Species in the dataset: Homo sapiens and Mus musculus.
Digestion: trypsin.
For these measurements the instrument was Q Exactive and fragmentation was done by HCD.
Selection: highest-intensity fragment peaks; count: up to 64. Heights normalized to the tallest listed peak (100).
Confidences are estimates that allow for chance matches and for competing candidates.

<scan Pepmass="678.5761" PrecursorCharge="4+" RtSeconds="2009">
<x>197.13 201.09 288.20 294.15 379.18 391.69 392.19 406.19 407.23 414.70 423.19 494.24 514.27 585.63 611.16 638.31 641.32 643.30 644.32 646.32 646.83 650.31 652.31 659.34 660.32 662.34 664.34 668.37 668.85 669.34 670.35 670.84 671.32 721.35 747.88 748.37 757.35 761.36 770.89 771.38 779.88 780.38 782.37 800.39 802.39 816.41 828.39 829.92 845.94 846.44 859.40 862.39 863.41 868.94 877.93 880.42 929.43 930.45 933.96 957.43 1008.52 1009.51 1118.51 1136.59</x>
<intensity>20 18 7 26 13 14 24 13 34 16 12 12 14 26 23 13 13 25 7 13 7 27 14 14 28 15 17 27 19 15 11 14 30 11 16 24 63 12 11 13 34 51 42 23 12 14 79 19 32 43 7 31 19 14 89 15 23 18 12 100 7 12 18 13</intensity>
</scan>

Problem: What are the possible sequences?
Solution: LREDENAEPVGTTYQKTDAAVEM[+15.9949]K
Certainty: confident, 99%

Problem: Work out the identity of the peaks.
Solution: 957.43 [b8], 877.93 [y16^2], 828.39 [b7], 757.35 [b6], 780.38 [y14^2+i], 846.44 [y16-CH4SO^2+i], 779.88 [y14^2], 845.94 [y16-CH4SO^2], 862.39 [y8-H2O], 650.31 [y11^2], 585.63 [y16^3], 294.15 [y2], 643.30 [b5], 800.39 [a7], 929.43 [a8], 197.13 [internal-PV], 201.09 [internal-AE], 664.34 [y6], 414.70 [b7^2], 880.42 [y8], 514.27 [b4], 868.94 [y16-H2O^2], 816.41 [y8-CH4SO], 652.31 [y18^3], 379.18 [b6^2], 646.32 [y6-H2O], 406.19 [b7-NH3^2], 761.36 [y7-H2O], 423.19 [y3], 933.96 [y17-NH3^2], 1008.52 [y9]